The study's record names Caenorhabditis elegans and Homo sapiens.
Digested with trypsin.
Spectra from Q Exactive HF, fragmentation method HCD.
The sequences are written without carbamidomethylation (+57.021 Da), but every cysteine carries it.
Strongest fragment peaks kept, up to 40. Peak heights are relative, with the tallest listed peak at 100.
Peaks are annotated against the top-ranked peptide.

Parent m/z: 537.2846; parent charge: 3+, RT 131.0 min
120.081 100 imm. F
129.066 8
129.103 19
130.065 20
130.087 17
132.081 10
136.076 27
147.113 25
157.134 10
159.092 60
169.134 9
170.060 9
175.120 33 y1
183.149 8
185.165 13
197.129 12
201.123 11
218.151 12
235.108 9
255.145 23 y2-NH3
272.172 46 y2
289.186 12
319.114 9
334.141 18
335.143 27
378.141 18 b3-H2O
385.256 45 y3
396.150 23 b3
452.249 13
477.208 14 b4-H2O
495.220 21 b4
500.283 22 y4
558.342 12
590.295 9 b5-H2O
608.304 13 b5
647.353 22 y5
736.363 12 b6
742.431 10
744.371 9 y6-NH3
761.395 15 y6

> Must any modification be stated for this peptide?
No.

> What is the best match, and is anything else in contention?
EEHVLQLNFDIPR 99%

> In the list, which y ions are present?
y1, y2, y3, y4, y5 and y6.

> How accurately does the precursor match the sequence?
m/z calculated: 537.2826. Resulting error: +3.7 ppm.